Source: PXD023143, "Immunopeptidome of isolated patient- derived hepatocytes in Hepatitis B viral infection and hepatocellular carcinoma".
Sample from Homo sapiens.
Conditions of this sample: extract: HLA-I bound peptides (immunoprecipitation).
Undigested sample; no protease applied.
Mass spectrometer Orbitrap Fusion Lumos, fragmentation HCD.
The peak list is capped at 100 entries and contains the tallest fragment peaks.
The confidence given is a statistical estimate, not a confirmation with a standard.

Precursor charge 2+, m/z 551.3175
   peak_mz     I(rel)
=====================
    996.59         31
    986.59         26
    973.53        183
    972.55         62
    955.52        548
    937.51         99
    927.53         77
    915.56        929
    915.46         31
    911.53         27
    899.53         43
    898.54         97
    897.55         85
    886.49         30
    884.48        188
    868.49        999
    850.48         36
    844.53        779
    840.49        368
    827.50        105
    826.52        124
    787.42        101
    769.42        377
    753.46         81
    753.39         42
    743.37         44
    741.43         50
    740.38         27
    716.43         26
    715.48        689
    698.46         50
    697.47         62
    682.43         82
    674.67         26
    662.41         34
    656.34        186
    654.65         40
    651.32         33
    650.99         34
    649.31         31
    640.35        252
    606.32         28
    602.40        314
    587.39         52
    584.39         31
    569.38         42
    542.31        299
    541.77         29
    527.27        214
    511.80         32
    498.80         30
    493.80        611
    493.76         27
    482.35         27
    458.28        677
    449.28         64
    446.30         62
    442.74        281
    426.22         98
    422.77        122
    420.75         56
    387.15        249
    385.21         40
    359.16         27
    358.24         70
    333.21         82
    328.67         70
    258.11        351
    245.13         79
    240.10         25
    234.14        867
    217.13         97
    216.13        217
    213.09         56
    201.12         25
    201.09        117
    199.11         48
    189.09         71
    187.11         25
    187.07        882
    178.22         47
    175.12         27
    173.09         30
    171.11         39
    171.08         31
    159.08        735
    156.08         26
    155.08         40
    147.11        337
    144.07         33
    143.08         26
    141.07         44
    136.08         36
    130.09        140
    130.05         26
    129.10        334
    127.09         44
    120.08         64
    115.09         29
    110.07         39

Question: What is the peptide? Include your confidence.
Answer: DAAEIRLVSK - 0.99

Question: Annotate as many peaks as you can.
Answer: 147.11 [y1] | 234.14 [y2] | 333.21 [y3] | 446.30 [y4] | 602.40 [y5] | 715.48 [y6] | 358.24 [y6++] | 844.53 [y7] | 422.77 [y7++] | 915.56 [y8] | 458.28 [y8++] | 986.59 [y9] | 493.80 [y9++] | 187.07 [b2] | 258.11 [b3] | 387.15 [b4] | 656.34 [b6] | 328.67 [b6++] | 769.42 [b7] | 385.21 [b7++] | 868.49 [b8] | 955.52 [b9] | 129.10 [y1-H2O] | 130.09 [y1-NH3] | 216.13 [y2-H2O] | 584.39 [y5-H2O] | 697.47 [y6-H2O] | 698.46 [y6-NH3] | 826.52 [y7-H2O] | 827.50 [y7-NH3] | 897.55 [y8-H2O] | 898.54 [y8-NH3] | 449.28 [y8-H2O++] | 240.10 [b3-H2O] | 850.48 [b8-H2O] | 937.51 [b9-H2O] | 159.08 [a2] | 359.16 [a4] | 741.43 [a7] | 840.49 [a8] | 927.53 [a9] | 542.31 [p-H2O++] | 115.09 [int. AA-CO] | 143.08 [int. AA] | 173.09 [int. AE-CO] | 187.11 [int. VS] | 201.09 [int. AE] | 482.35 [int. IRLV]